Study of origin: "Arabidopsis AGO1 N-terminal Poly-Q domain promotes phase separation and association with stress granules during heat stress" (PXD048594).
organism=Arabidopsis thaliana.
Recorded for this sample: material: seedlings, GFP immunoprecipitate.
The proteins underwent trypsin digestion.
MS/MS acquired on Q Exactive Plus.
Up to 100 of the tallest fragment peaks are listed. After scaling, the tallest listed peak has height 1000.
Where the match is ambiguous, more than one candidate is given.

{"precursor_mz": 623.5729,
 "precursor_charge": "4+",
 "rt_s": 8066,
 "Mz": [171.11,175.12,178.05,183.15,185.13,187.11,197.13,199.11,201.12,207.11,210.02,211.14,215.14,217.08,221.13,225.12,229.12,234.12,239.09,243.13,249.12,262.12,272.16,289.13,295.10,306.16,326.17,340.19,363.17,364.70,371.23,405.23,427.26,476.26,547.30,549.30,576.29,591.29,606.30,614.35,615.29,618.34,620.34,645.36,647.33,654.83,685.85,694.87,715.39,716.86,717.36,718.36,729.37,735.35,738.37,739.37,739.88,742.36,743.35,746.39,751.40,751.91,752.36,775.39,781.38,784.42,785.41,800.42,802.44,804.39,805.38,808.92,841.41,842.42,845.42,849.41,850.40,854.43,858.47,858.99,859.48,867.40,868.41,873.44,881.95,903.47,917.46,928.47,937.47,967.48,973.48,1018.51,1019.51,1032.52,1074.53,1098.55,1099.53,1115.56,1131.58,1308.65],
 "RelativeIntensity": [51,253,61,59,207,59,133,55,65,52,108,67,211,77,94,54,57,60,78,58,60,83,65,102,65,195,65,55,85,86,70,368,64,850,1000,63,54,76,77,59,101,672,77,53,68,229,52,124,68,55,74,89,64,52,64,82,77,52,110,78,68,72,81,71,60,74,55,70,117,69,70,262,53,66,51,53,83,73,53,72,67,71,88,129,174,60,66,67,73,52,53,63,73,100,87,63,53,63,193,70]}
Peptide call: LASVKDTSTEVKELDEQAAAVMR - 0.99
Mods: none | Elemental formula: C104H179N29O39S | Mass error: -0.4 ppm | Intensity explained: 53% | Cleavages seen: 19 of 22 | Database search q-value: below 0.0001 | Neutral mass: 2490.262 Da | Order not fixed by the main ion series: L1-A2, K5-D6, K12-E13
Matched peaks:
171.11  int AV
175.12  y1
185.13  b2
187.11  int SV
201.12  int EV-CO
217.08  int DT
229.12  int EV
272.16  b3
289.13  y2-NH3
306.16  y2
371.23  b4
405.23  y3
476.26  y4
547.30  y5
614.35  b6
618.34  y6
685.85  b13-H2O^2
694.87  b13^2
715.39  b7
729.37  b21^3
746.39  y7
751.40  b14^2
751.91  b14^2+i
784.42  b8-H2O
785.41  b8-NH3
808.92  b15^2
845.42  y15^2
873.44  b16^2
903.47  b9
928.47  b17-H2O^2
937.47  b17^2
1032.52  b10
1131.58  b11
Probable second peptide in the scan: EITFNFPTIDKLDGQE [z=3] - b2 243.13, b6 752.36, b7 849.41, y8 917.46, y9 1018.51, y10 1115.56